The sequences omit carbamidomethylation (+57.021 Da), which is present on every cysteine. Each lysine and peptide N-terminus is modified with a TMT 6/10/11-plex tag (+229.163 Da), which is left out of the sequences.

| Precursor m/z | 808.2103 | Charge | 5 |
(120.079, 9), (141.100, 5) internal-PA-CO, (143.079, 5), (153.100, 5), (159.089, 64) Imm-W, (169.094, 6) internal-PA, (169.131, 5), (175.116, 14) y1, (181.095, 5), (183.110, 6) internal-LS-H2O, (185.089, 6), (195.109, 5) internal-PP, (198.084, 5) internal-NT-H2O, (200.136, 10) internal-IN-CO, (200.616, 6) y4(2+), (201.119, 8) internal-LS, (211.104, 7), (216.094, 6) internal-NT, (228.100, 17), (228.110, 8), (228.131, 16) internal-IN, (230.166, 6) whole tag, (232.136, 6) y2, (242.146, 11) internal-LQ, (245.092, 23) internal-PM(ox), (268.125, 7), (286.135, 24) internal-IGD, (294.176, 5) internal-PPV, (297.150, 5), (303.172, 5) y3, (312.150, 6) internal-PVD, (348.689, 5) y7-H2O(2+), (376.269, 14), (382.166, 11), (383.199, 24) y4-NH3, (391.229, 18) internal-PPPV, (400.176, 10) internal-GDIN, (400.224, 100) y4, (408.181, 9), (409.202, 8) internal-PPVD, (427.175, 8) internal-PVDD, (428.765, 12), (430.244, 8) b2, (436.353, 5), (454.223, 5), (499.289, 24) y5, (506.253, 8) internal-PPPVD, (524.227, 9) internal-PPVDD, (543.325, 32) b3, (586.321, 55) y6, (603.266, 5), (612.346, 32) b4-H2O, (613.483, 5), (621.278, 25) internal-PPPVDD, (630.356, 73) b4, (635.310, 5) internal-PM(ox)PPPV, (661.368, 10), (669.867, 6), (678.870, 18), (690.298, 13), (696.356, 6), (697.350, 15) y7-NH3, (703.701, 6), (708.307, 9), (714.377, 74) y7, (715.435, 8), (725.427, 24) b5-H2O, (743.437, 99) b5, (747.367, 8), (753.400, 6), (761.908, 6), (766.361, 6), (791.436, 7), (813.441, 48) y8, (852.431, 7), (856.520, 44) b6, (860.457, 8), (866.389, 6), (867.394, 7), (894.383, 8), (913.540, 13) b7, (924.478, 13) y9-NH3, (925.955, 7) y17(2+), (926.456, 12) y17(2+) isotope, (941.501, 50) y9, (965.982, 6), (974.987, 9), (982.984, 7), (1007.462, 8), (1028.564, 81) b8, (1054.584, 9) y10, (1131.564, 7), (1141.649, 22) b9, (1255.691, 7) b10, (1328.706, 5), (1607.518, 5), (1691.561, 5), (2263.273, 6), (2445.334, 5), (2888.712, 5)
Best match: EALSIIGDINTTTVSTPM(ox)PPPVDDSWLQVQSVPAGR
Certainty: 99%
Modifications: oxidation on M18
Chemical formula: C174[13C]4H287N44[15N]O59S
Monoisotopic mass: 4036.0666 Da
Error: -12.7 ppm
Backbone bonds with an ion: 20 of 35
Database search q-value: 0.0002
Protein match: Dynamin-1 (Dnm1, P39053)
Location: 737-772
Protein's organism: Mus musculus
Neutral mass: 4036.015 Da

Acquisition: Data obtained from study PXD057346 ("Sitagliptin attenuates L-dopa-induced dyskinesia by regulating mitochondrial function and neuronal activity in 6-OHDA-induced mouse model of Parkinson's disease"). Organism(s): Mus musculus. Recorded for this sample: run type: fraction series; material: striatum; mixed conditions: vehicle + L-dopa and sitagliptin + L-dopa; fraction: fraction 07. For digestion, trypsin was used. Fragmentation: HCD; instrument: Orbitrap Exploris 240.